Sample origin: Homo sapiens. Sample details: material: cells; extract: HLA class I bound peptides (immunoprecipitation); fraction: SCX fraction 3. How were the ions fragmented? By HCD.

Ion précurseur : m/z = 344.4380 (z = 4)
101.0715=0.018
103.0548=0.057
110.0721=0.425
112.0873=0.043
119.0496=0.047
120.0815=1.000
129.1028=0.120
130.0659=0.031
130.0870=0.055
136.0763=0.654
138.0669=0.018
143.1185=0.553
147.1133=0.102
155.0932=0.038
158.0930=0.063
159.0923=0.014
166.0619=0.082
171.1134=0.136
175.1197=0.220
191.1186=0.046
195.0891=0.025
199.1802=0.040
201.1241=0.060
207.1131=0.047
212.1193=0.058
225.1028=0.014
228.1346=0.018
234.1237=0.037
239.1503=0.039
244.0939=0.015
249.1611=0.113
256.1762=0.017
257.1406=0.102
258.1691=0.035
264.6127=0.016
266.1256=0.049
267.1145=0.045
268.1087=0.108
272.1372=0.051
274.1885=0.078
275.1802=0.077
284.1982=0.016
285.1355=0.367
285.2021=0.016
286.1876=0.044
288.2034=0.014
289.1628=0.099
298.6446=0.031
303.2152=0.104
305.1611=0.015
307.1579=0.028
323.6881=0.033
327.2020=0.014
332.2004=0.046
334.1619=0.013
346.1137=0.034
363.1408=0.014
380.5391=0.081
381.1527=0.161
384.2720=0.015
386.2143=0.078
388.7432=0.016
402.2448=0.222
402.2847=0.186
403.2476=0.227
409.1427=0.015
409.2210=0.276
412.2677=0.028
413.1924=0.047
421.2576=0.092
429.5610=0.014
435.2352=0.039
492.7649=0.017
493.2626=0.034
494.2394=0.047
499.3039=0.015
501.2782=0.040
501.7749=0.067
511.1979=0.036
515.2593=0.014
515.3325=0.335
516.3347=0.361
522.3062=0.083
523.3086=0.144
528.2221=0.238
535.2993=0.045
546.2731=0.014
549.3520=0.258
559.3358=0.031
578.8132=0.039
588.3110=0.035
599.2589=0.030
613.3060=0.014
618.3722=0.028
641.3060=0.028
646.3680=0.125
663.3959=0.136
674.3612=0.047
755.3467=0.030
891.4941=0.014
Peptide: AFHQDLNFVRK
Assignment confidence: 0.99
Modifications: none; Elemental formula: C63H95N19O16; Intensity explained: 41%; Cleavages seen: 8 of 10
Assignments: {"120.0815": "immonium F", "110.0721": "immonium H", "549.3520": "y4+", "528.2221": "internal FHQD", "403.2476": "internal FVR", "402.2847": "y3+", "381.1527": "internal HQD", "663.3959": "y5+", "646.3680": "y5-NH3+", "129.1028": "y1-H2O+", "303.2152": "y2+", "147.1133": "y1+", "386.2143": "y9+++", "275.1802": "y4++", "501.7749": "y8-NH3++", "130.0870": "y1-NH3+", "494.2394": "internal HQDL", "413.1924": "internal FHQ", "332.2004": "y5++", "191.1186": "a2+", "286.1876": "y2-NH3+", "112.0873": "immonium R-NH3", "501.2782": "y8-H2O++", "578.8132": "y9++", "435.2352": "y10+++", "323.6881": "y5-NH3++", "599.2589": "b5+", "101.0715": "immonium Q", "285.2021": "y2-H2O+", "388.7432": "y6++", "384.2720": "y3-H2O+"}